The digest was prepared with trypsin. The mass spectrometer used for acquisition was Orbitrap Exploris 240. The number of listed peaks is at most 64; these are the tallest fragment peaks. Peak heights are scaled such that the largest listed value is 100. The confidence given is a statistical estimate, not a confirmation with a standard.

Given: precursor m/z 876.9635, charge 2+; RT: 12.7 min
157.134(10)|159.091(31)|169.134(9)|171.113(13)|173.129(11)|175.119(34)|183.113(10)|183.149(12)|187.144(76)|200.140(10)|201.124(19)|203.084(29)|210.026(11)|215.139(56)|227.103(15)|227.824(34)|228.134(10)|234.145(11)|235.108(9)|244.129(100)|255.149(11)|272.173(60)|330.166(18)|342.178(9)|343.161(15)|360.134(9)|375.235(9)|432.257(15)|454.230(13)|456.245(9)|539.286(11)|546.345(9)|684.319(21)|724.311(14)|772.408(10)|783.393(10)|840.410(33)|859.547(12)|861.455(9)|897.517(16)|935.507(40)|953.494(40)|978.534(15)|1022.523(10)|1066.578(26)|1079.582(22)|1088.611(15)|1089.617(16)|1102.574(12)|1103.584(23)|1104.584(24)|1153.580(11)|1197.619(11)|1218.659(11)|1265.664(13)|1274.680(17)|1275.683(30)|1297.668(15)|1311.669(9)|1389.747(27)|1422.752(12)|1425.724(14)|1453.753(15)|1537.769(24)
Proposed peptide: TLINNMIIGVTEGYSK - 99%
Elemental formula: C77H129N19O25S | Monoisotopic mass: 1751.9128 Da | Precursor error: -0.2 ppm | Explained intensity: 28% | Measured neutral mass: 1751.912 Da | Residues whose order the peaks leave open: T1-L2, I3-N4, T11-E12, G13-Y14, S15-K16
Matched peaks: 234.145 y2 | 454.230 y4 | 684.319 y6 | 783.393 y7 | 840.410 y8 | 953.494 y9 | 1066.578 y10 | 1197.619 y11 | 1311.669 y12 | 215.139 b2 | 539.286 b5-NH3 | 187.144 a2 | 330.166 int VTE | 342.178 int INN | 360.134 int NNM